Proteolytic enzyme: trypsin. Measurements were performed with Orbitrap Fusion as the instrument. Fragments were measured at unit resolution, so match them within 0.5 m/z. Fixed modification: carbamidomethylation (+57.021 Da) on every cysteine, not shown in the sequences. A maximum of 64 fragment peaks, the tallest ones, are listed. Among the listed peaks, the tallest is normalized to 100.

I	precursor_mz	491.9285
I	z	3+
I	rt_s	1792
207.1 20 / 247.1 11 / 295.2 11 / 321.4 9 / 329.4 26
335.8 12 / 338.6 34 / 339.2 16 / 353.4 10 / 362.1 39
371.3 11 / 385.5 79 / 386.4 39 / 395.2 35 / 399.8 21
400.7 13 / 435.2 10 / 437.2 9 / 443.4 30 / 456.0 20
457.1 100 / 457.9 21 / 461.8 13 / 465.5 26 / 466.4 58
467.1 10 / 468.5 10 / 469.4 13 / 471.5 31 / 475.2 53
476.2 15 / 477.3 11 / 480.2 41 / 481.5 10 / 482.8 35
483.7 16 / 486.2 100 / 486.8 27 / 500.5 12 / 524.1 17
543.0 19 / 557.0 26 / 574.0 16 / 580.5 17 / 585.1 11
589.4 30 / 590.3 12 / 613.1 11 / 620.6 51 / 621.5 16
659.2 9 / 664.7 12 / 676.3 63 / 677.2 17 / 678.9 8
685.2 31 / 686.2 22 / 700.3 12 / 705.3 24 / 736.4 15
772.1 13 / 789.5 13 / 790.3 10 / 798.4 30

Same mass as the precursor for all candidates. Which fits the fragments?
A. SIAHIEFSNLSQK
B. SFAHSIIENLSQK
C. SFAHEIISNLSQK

Answer: C
Series b and y, matched ions: 12 for A, 10 for B and 17 for C.

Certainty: very strong, 99%
Matched peaks: 362.1 y3, 475.2 y4, 589.4 y5, 676.3 y6, 338.6 y6^2+, 789.5 y7, 395.2 y7^2+, 585.1 y10^2+, 620.6 y11^2+, 685.2 b6, 798.4 b7, 399.8 b7^2+, 500.5 b9^2+, 557.0 b10^2+, 207.1 a2, 486.2 precursor-18^3+, 476.2 y4 13C, 590.3 y5 13C, 677.2 y6 13C